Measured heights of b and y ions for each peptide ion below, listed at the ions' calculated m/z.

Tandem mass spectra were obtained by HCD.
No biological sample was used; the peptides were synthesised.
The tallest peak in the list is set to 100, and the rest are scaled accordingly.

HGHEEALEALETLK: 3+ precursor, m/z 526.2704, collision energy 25
- m/z: 147.113 y: 6 ion: y1
- m/z: 195.088 y: 2 ion: b2
- m/z: 231.098 y: 6 ion: b4(2+)
- m/z: 260.197 y: 4 ion: y2
- m/z: 295.620 y: 42 ion: b5(2+)
- m/z: 302.189 y: 2 ion: y5(2+)
- m/z: 331.138 y: 100 ion: b6(2+)
- m/z: 332.147 y: 11 ion: b3
- m/z: 337.708 y: 2 ion: y6(2+)
- m/z: 361.245 y: 11 ion: y3
- m/z: 387.680 y: 43 ion: b7(2+)
- m/z: 402.229 y: 2 ion: y7(2+)
- m/z: 452.201 y: 60 ion: b8(2+)
- m/z: 458.771 y: 8 ion: y8(2+)
- m/z: 461.189 y: 6 ion: b4
- m/z: 487.720 y: 28 ion: b9(2+)
- m/z: 490.287 y: 20 ion: y4
- m/z: 544.262 y: 4 ion: b10(2+)
- m/z: 590.232 y: 12 ion: b5
- m/z: 603.371 y: 29 ion: y5
- m/z: 608.783 y: 4 ion: b11(2+)
- m/z: 659.307 y: 2 ion: b12(2+)
- m/z: 661.269 y: 63 ion: b6
- m/z: 674.408 y: 67 ion: y6
- m/z: 774.353 y: 17 ion: b7
- m/z: 803.451 y: 73 ion: y7
- m/z: 903.396 y: 5 ion: b8
- m/z: 916.535 y: 18 ion: y8
- m/z: 974.433 y: 4 ion: b9
- m/z: 987.572 y: 9 ion: y9

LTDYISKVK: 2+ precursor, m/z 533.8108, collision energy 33
- m/z: 147.113 y: 22 ion: y1
- m/z: 215.139 y: 42 ion: b2
- m/z: 246.181 y: 13 ion: y2
- m/z: 330.166 y: 21 ion: b3
- m/z: 369.231 y: 7 ion: y6(2+)
- m/z: 374.276 y: 15 ion: y3
- m/z: 426.745 y: 9 ion: y7(2+)
- m/z: 461.308 y: 62 ion: y4
- m/z: 477.269 y: 25 ion: y8(2+)
- m/z: 493.229 y: 14 ion: b4
- m/z: 574.392 y: 48 ion: y5
- m/z: 606.313 y: 2 ion: b5
- m/z: 693.345 y: 1 ion: b6
- m/z: 737.456 y: 51 ion: y6
- m/z: 852.483 y: 100 ion: y7
- m/z: 920.509 y: 4 ion: b8
- m/z: 953.530 y: 59 ion: y8

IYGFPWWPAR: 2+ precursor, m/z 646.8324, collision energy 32
- m/z: 175.119 y: 4 ion: y1
- m/z: 277.155 y: 25 ion: b2
- m/z: 334.176 y: 37 ion: b3
- m/z: 343.209 y: 15 ion: y3
- m/z: 406.714 y: 16 ion: y6(2+)
- m/z: 480.248 y: 2 ion: y7(2+)
- m/z: 481.245 y: 1 ion: b4
- m/z: 529.288 y: 11 ion: y4
- m/z: 715.367 y: 9 ion: y5
- m/z: 812.420 y: 100 ion: y6
- m/z: 959.489 y: 5 ion: y7
- m/z: 1016.510 y: 50 ion: y8
- m/z: 1179.573 y: 11 ion: y9

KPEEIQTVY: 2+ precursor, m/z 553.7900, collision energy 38
- m/z: 182.081 y: 91 ion: y1
- m/z: 226.155 y: 17 ion: b2
- m/z: 281.150 y: 13 ion: y2
- m/z: 299.166 y: 2 ion: b5(2+)
- m/z: 355.198 y: 12 ion: b3
- m/z: 363.195 y: 5 ion: b6(2+)
- m/z: 382.197 y: 4 ion: y3
- m/z: 413.719 y: 6 ion: b7(2+)
- m/z: 484.240 y: 45 ion: b4
- m/z: 597.324 y: 100 ion: b5
- m/z: 725.383 y: 50 ion: b6
- m/z: 826.430 y: 62 ion: b7
- m/z: 925.499 y: 8 ion: b8

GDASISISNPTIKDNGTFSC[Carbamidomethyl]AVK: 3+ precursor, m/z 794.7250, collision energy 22
- m/z: 244.093 y: 3 ion: b3
- m/z: 331.125 y: 10 ion: b4
- m/z: 444.209 y: 10 ion: b5
- m/z: 531.241 y: 3 ion: b6
- m/z: 613.795 y: 7 ion: y11(2+)
- m/z: 644.325 y: 3 ion: b7
- m/z: 711.349 y: 3 ion: y6
- m/z: 769.388 y: 10 ion: y14(2+)
- m/z: 785.889 y: 7 ion: b16(2+)
- m/z: 826.409 y: 10 ion: y15(2+)
- m/z: 869.419 y: 3 ion: y8
- m/z: 869.925 y: 38 ion: y16(2+)
- m/z: 926.467 y: 21 ion: y17(2+)
- m/z: 953.463 y: 3 ion: b19(2+)
- m/z: 969.983 y: 100 ion: y18(2+)
- m/z: 1026.525 y: 14 ion: y19(2+)
- m/z: 1070.041 y: 7 ion: y20(2+)